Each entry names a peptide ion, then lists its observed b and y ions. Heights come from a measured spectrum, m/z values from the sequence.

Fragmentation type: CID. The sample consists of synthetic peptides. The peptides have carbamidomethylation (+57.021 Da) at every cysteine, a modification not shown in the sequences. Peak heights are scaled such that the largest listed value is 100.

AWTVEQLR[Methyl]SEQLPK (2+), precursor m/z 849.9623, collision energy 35
244.166	5	y2
258.124	2	b2
357.250	4	y3
359.171	2	b3
458.240	3	b4
485.308	6	y4
492.795	1	y8^2
543.291	1	b9^2
556.825	4	y9^2
587.282	2	b5
607.812	2	b10^2
621.346	3	y10^2
670.880	3	y11^2
671.841	6	b11^2
701.383	7	y6
715.341	3	b6
721.404	12	y12^2
728.383	4	b12^2
776.910	2	b13^2
814.444	6	y13^2
828.425	11	b7
871.500	5	y7
984.584	5	y8
998.542	10	b8
1085.574	4	b9
1112.642	9	y9
1214.616	25	b10
1241.685	8	y10
1340.753	1	y11
1342.675	15	b11
1441.801	2	y12
1455.759	100	b12

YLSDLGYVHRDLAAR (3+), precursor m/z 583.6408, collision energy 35
277.155	6	b2
419.736	2	y7^2
430.277	2	y4
469.270	2	y8^2
479.214	1	b4
550.802	6	y9^2
579.312	2	y10^2
635.854	10	y11^2
649.319	3	b6
693.368	8	y12^2
736.884	100	y13^2
793.426	6	y14^2

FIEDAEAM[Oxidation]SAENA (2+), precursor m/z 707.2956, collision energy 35
204.098	5	y2
261.160	25	b2
333.140	11	y3
390.202	23	b3
404.178	6	y4
491.210	49	y5
505.229	25	b4
576.266	49	b5
638.245	38	y6
776.346	43	b7
838.325	42	y8
909.362	12	y9
923.382	100	b8
1010.414	17	b9
1024.389	26	y10
1081.451	34	b10
1153.431	18	y11
1210.493	52	b11

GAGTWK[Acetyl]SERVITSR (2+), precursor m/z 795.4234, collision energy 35
262.151	7	y2
287.135	4	b4
363.199	25	y3
430.751	5	y7^2
473.214	7	b5
474.267	5	y8^2
476.283	33	y4
508.251	7	b9^2
557.786	10	b10^2
559.320	12	y9^2
575.351	59	y5
614.328	6	b11^2
643.320	19	b6
652.359	21	y10^2
664.852	2	b12^2
702.883	13	y11^2
708.367	4	b13^2
730.352	17	b7
731.452	100	y6
766.913	15	y13^2
859.394	9	b8
860.495	3	y7
947.527	10	y8
1015.496	32	b9
1114.564	29	b10
1117.632	4	y9
1227.648	59	b11
1303.712	2	y10
1328.696	24	b12
1415.728	43	b13

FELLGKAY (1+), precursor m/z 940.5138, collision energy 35
277.118	4	b2
381.213	4	y3
390.202	18	b3
438.235	8	y4
503.286	10	b4
551.319	5	y5
560.308	10	b5
664.403	11	y6
688.403	21	b6
759.440	100	b7